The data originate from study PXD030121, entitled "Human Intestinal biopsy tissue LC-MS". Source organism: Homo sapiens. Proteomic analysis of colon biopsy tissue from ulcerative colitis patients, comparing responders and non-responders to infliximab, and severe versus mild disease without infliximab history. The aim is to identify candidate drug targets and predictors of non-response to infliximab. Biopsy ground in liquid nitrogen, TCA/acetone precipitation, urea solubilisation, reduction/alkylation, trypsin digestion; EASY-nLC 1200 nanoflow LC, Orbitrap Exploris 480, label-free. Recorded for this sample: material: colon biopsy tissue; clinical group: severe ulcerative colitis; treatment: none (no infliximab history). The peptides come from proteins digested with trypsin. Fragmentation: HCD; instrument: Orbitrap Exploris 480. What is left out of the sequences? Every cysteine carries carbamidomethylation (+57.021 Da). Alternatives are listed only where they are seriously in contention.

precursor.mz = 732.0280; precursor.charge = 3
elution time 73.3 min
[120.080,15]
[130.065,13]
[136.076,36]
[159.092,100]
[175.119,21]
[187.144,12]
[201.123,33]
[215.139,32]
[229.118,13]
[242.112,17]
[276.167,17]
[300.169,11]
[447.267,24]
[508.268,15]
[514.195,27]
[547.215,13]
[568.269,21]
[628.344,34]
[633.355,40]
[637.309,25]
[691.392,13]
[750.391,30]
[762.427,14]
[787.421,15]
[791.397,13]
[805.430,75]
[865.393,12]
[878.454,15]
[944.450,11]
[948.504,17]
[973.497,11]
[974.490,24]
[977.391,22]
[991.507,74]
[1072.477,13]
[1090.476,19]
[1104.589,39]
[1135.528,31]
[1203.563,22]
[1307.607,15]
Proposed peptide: ASTPNGYDNGIIWATWK[+43.0058]TR, 40%; else something else, 60%
Precursor neutral mass: 2193.062 Da
Fragment assignments: {"Y immonium": 136.08, "W immonium": 159.09, "y1": 175.12, "b3-18": 242.11, "y2": 276.17, "int(IW)": 300.17, "y3": 447.27, "int(PNGYD)": 547.22, "y6-18": 787.42, "y6": 805.43, "y7-18": 973.50, "y7-17": 974.49, "b10": 977.39, "y7": 991.51, "b11-18": 1072.48, "b11": 1090.48, "y8": 1104.59, "b12": 1203.56}